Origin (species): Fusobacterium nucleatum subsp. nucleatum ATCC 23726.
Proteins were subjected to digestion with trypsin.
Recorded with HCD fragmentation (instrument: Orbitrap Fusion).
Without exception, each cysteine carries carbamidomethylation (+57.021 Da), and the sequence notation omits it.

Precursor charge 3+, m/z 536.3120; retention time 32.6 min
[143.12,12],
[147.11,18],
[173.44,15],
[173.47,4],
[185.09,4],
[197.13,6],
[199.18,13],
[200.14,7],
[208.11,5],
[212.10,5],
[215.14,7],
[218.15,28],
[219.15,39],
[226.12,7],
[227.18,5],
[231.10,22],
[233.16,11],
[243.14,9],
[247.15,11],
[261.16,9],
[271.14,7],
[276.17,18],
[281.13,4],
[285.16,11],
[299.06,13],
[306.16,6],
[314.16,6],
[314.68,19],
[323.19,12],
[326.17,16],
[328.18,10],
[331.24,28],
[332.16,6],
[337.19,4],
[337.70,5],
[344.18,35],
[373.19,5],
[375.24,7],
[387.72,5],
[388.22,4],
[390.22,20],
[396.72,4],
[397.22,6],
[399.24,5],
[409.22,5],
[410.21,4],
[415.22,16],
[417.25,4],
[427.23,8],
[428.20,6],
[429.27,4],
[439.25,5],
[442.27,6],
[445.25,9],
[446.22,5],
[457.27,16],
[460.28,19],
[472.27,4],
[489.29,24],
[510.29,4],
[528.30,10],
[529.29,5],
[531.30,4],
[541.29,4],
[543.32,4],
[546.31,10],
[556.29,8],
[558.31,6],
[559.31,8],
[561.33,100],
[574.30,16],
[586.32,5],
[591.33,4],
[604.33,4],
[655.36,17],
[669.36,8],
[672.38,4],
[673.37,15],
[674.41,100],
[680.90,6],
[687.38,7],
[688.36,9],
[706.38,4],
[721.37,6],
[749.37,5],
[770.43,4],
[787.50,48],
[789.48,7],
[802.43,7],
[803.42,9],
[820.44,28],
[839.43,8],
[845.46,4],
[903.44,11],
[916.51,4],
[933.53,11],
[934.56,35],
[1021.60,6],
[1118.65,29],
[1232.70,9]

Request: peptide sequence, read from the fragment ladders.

From precursor m/z 536.3120 and charge 3+, the neutral mass comes to 1605.914 Da.

From a start of water plus a proton (19.018), the y ions read from the C-terminal end:
y1 147.11: +128.09 = K
y2 218.15: +71.04 = A
y3 331.24: +113.09 = L/I
y4 460.28: +129.04 = E
y5 561.33: +101.05 = T
y6 674.41: +113.08 = L/I
y7 787.50: +113.09 = L/I
y8 934.56: +147.06 = F
y9 1021.60: +87.04 = S
y10 1118.65: +97.05 = P
y11 1232.70: +114.05 = N
From the final y ion to the full peptide (MH+): 374.22 = a stretch of undetermined residues

b series, read from the N-terminus, beginning at a proton (1.007):
b2 247.15: +246.14 = a gap (could be F + V, in either order)
b3 375.24: +128.09 = K
b4 489.29: +114.05 = N
b6 673.37: +184.08 = a gap (could be P + S, in either order)
b7 820.44: +147.07 = F
b8 933.53: +113.09 = L/I

Result: {246.14}KNPSFLLTELAK, incomplete where a mass is shown. L stands for leucine or isoleucine, which have the same mass.

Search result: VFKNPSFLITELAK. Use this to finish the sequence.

The gap of 246.14 is VF, calculated 246.137.
Whole peptide: calculated 1605.913 Da, measured 1605.914.

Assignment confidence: near certain, 99%
Annotated peaks: 147.11 y1; 185.09 internal-PS; 197.13 internal-IT-18; 199.18 internal-LI-28; 200.14 y2-18; 212.10 internal-NP; 215.14 internal-IT; 218.15 y2; 219.15 a2; 227.18 internal-LI; 231.10 internal-TE; 233.16 internal-FL-28; 247.15 b2; 261.16 internal-FL; 276.17 internal-FK; 285.16 b5-17^2+; 326.17 internal-ITE-18; 328.18 b6-18^2+; 331.24 y3; 332.16 internal-PSF; 337.19 b6^2+; 344.18 internal-ITE; 375.24 b3; 390.22 internal-FKN; 415.22 internal-TELA; 427.23 internal-KNPS; 442.27 y4-18; 457.27 internal-LITE; 460.28 y4; 489.29 b4; 543.32 y5-18; 561.33 y5; 655.36 b6-18; 672.38 y12-17^2+; 673.37 b6; 674.41 y6; 680.90 y12^2+; 787.50 y7; 802.43 b7-18; 803.42 b7-17; 820.44 b7; 916.51 b8-17; 933.53 b8; 934.56 y8; 1021.60 y9; 1118.65 y10; 1232.70 y11